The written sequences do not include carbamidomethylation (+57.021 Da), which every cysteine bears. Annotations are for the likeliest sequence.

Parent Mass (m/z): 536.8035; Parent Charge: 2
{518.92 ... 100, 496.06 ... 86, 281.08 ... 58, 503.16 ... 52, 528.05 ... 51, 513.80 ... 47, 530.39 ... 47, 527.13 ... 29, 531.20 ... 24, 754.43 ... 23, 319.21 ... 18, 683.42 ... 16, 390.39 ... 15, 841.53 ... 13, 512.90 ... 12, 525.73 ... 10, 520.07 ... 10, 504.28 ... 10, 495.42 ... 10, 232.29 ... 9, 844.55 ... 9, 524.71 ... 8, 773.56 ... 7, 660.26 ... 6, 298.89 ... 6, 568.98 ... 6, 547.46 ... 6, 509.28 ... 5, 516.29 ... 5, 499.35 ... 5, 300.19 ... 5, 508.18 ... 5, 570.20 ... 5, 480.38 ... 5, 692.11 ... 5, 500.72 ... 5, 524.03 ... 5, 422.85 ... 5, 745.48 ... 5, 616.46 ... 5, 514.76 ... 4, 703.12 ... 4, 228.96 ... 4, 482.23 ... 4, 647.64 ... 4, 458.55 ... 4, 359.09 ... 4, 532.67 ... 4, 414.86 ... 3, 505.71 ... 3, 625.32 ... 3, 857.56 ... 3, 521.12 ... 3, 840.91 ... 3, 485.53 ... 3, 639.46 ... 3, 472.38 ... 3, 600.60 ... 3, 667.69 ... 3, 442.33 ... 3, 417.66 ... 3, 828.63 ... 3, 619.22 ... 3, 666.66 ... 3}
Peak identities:
  232.29 y2 +GR
  319.21 y3 +S
  390.39 y4 +A
  503.16 y5 +I
  616.46 y6 +L
  745.48 y7 +E
  844.55 y8 +V
  683.42 b6
  754.43 b7 +A
  841.53 b8 +S
  300.19 a3
  528.05 prec-H2O(2+)
  504.28 y5 13C
Rank 1: DIVELIASGR
How sure: 98%
Mods: none
Molecular formula: C46H81N13O16
Monoisotopic mass: 1071.5924 Da
Cleavages seen: 7 of 9
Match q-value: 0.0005
Residues the ladder does not order: D1-I2, G9-R10

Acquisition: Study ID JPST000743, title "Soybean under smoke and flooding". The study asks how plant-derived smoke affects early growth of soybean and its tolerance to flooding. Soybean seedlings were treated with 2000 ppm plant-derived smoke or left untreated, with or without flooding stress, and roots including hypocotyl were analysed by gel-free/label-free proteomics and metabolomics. Gel-free/label-free proteomics of soybean root including hypocotyl; protein extraction, tryptic digestion, nanoLC-MS/MS on an LTQ Orbitrap. The sample: organism: Glycine max. Peptides were generated by digestion with trypsin. Acquired on LTQ Orbitrap. Fragment masses are of low resolution, good to about 0.5 m/z.